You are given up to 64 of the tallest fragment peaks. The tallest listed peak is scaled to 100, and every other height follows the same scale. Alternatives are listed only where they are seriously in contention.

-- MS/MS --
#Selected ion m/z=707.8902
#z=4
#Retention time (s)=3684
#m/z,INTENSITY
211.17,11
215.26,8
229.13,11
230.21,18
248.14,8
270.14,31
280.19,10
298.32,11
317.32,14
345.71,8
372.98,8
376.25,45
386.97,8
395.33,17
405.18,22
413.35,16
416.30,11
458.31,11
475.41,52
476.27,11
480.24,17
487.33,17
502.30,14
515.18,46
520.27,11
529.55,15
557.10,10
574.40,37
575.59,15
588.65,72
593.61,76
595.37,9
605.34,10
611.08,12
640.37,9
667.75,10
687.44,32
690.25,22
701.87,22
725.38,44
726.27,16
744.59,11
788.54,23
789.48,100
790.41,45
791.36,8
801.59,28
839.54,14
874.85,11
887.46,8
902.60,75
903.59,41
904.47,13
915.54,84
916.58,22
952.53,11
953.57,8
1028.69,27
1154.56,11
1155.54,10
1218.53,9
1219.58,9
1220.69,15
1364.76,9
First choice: [+229.1629]-SVASIGGNIITASPISDLNPVLM[+15.9949]ASR
Reliability: very strong
Modified residues: a TMT 6/10/11-plex tag on the N-terminus and oxidation on M23
Matched intensity: 34%
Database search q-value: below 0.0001
Assignments: 789.48 [y7]; 915.54 [b8]; 790.41 [y7 iso1]; 574.40 [b4]; 687.44 [b5]; 801.59 [b7]; 1028.69 [b9]; 916.58 [b8 iso1]; 487.33 [b3]; 395.33 [y7++]; 480.24 [y4]; 575.59 [b4 iso1]; 317.32 [b1]; 744.59 [b6]; 416.30 [b2]; 1218.53 [y11]

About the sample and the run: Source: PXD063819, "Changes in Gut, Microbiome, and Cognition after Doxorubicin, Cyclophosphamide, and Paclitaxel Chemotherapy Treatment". Sample origin: Mus musculus. Protease used: trypsin. Data were collected on Orbitrap Eclipse. Fragment m/z values are accurate only to about 0.5.